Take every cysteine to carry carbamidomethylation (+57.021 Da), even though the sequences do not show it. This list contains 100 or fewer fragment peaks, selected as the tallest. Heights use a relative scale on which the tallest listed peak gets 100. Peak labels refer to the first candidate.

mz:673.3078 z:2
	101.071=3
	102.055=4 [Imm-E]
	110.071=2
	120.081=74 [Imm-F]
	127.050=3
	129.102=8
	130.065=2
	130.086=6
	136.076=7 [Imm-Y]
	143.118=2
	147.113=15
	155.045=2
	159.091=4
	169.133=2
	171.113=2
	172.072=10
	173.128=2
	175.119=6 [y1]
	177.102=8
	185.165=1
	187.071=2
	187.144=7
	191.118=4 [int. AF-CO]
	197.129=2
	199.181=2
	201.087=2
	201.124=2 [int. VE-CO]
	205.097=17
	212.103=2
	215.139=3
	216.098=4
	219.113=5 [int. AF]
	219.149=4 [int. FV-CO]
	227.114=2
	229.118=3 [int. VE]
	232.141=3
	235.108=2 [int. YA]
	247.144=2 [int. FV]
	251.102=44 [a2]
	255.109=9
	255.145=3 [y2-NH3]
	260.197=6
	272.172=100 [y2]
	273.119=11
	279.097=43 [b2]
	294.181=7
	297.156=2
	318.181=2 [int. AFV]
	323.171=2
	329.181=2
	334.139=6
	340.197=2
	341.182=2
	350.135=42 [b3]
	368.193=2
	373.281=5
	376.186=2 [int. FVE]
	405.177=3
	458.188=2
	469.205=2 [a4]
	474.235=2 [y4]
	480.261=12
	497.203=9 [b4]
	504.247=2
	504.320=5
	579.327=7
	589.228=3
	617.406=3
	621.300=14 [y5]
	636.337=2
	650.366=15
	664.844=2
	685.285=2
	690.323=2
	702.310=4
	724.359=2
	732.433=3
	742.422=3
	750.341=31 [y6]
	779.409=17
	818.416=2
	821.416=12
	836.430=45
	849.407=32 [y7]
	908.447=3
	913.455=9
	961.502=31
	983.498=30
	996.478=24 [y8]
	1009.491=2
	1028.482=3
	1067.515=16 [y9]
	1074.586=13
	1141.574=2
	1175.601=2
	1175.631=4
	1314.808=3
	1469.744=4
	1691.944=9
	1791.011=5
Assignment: DYAFVEFSDPR
How sure: 0.99
Runners-up: -
Formula: C62H84N14O20
Precursor mass error: +1.8 ppm
Matched intensity: 52%
Backbone bonds with an ion: 8 of 10
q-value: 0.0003
Neutral mass: 1344.601 Da
Residues the ladder does not order: D1-Y2, S8-D9

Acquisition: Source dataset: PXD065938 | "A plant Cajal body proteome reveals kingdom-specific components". Source organism: Nicotiana benthamiana. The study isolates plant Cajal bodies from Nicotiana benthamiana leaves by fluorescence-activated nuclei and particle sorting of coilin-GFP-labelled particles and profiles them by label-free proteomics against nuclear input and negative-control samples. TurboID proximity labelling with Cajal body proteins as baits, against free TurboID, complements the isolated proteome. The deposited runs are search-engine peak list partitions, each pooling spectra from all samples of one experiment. Sample conditions: material: leaf nuclear fractions and isolated Cajal bodies; extract: fluorescence-activated sorted nuclei and particles, crosslink reversed; method: label-free, Orbitrap Exploris 480, top20 HCD; pooled peak list. The protease used was trypsin. The software merged each recognised isotope cluster into one peak at charge 1.